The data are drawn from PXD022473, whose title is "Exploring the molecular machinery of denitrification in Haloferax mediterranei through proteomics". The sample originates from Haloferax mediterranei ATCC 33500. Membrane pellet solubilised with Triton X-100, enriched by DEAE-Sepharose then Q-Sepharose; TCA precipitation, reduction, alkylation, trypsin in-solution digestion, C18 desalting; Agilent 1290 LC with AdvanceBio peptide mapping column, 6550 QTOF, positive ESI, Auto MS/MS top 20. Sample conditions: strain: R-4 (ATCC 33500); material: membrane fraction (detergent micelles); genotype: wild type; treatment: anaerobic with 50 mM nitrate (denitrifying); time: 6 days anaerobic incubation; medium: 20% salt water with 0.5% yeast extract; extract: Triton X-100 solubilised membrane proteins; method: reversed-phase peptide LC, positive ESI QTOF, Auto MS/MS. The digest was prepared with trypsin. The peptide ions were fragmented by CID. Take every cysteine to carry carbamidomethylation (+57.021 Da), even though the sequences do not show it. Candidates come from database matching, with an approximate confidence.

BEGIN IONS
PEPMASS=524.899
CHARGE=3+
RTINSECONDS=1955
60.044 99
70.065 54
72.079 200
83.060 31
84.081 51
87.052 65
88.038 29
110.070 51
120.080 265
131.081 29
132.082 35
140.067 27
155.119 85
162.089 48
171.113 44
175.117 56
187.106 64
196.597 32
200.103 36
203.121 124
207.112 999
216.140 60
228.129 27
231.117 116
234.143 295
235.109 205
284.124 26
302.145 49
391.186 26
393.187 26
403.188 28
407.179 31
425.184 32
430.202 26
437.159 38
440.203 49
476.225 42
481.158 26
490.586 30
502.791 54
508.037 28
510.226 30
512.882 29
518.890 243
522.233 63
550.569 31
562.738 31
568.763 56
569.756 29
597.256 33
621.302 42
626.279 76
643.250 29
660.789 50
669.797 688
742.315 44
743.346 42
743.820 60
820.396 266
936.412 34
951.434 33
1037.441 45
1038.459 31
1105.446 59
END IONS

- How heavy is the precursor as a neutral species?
  The neutral mass is 1571.675 Da, from (m/z − 1.00728) × 3.

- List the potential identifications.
  SFSDVTGHEYTDSK
Certainty: 99%

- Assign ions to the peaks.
  a1 = 60.044, immonium V = 72.079, immonium K-NH3 = 84.081, immonium D = 88.038, immonium H = 110.070, immonium F = 120.080, a2 = 207.112, y2 = 234.143, b2 = 235.109, b8-H2O++ = 407.179, b4 = 437.159, y7++ = 440.203, y9-H2O++ = 510.226, prec-H2O+++ = 518.890, y10++ = 568.763, y11++ = 626.279, y12-H2O++ = 660.789, y12++ = 669.797, y6 = 742.315, y8 = 936.412, y9 = 1037.441, b10-H2O = 1105.446

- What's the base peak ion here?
  The signal at m/z 207.112 is annotated a2: the first 2 residues (SF), charge 1+, minus CO.

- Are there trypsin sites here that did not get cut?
  Missed cleavages: none.